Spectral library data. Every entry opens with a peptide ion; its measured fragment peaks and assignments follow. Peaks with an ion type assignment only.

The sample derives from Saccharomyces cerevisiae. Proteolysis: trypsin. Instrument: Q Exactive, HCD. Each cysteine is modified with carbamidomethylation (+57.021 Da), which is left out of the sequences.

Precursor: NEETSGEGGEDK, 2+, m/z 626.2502
BEGIN PEAKS
88.04, 33 <imm D>;
216.10, 49 <a_2>;
226.08, 81 <b_2-18>;
227.06, 31 <b_2-17>;
244.09, 83 <b_2>;
262.14, 26 <y_2>;
373.14, 31 <b_3>;
505.23, 41 <y_5>;
691.28, 72 <y_7>;
778.32, 76 <y_8>;
879.36, 100 <y_9>;
990.40, 28 <y_10-18>;
1008.40, 96 <y_10>
END PEAKS
Estimated probability: 99%

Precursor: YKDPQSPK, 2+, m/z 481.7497
BEGIN PEAKS
70.07, 8 <imm P>;
84.04, 4 <imm Q-17>;
84.08, 33 <imm K-17>;
101.07, 4 <imm Q>;
129.10, 100 <y_1-18>;
130.09, 9 <y_1-17>;
136.08, 32 <imm Y>;
147.11, 13 <y_1>;
185.09, 2 <internal SP>;
226.12, 6 <internal PQ>;
244.16, 12 <y_2>;
275.14, 8 <b_2-17>;
292.16, 4 <b_2>;
313.15, 6 <internal PQS>;
331.20, 13 <y_3>;
400.22, 7 <y_7^2>;
407.19, 9 <b_3>;
428.18, 3 <internal DPQS>;
538.30, 2 <y_5-18>;
556.31, 43 <y_5>;
671.33, 22 <y_6>;
799.43, 2 <y_7>
END PEAKS
Estimated probability: 99%

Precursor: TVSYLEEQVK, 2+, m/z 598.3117
BEGIN PEAKS
84.04, 7 <imm E-18>;
84.08, 13 <imm K-17>;
86.10, 26 <imm L/I>;
101.07, 16 <imm Q>;
102.05, 3 <imm E>;
129.10, 20 <y_1-18>;
130.09, 8 <y_1-17>;
136.08, 8 <imm Y>;
147.11, 15 <y_1>;
173.13, 100 <a_2>;
200.14, 1 <internal QV-28>;
201.12, 21 <b_2>;
223.11, 10 <internal SY-28>;
228.14, 3 <internal QV>;
243.13, 3 <internal LE>;
246.18, 7 <y_2>;
251.10, 5 <internal SY>;
258.11, 3 <internal EQ>;
270.14, 4 <b_3-18>;
288.16, 3 <b_3>;
356.23, 3 <y_3-18>;
357.21, 5 <y_3-17>;
374.24, 3 <y_3>;
433.20, 3 <b_4-18>;
498.26, 7 <y_8^2>;
503.28, 5 <y_4>;
632.33, 8 <y_5>;
675.34, 5 <b_6-18>;
745.40, 11 <y_6>;
804.38, 4 <b_7-18>;
908.49, 5 <y_7>;
932.45, 3 <b_8-18>;
995.49, 24 <y_8>
END PEAKS
Estimated probability: 99%

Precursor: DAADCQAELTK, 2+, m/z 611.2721
BEGIN PEAKS
86.10, 26 <imm L/I>;
88.04, 12 <a_1>;
101.07, 3 <imm Q>;
129.10, 16 <y_1-18>;
130.09, 14 <y_1-17>;
133.04, 7 <imm C(cam)>;
147.11, 29 <y_1>;
159.08, 73 <a_2>;
187.07, 100 <b_2>;
240.09, 6 <b_3-18>;
248.16, 23 <y_2>;
258.11, 14 <b_3>;
361.24, 7 <y_3>;
373.13, 4 <b_4>;
490.29, 12 <y_4>;
561.33, 20 <y_5>;
672.37, 6 <y_6-17>;
689.37, 6 <y_6>;
849.42, 16 <y_7>;
964.44, 23 <y_8>;
1035.48, 12 <y_9>
END PEAKS
Estimated probability: 99%

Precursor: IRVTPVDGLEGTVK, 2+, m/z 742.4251
BEGIN PEAKS
129.10, 59 <y_1-18>;
130.09, 49 <y_1-17>;
131.08, 14 <internal GT-28>;
147.11, 100 <y_1>;
159.08, 16 <internal GT>;
228.17, 8 <y_2-18>;
246.18, 42 <y_2>;
253.16, 25 <b_2-17>;
347.23, 9 <y_3>;
386.24, 8 <y_4-18>;
404.25, 44 <y_4>;
419.74, 15 <b_8^2>;
470.31, 14 <b_4>;
476.28, 8 <b_9^2>;
533.29, 7 <y_5>;
610.84, 7 <b_12-18^2>;
703.40, 49 <y_7>;
733.42, 57 <p-18^2>;
733.91, 40 <p-17^2>;
781.46, 97 <b_7>;
838.47, 46 <b_8>;
923.57, 14 <a_9>;
951.57, 37 <b_9>;
1014.53, 22 <y_10>;
1080.61, 40 <b_10>;
1115.61, 8 <y_11>;
1137.63, 20 <b_11>;
1220.68, 18 <b_12-18>;
1221.65, 14 <b_12-17>;
1238.69, 30 <b_12>;
1309.75, 22 <a_13>;
1337.75, 23 <b_13>
END PEAKS
Estimated probability: 99%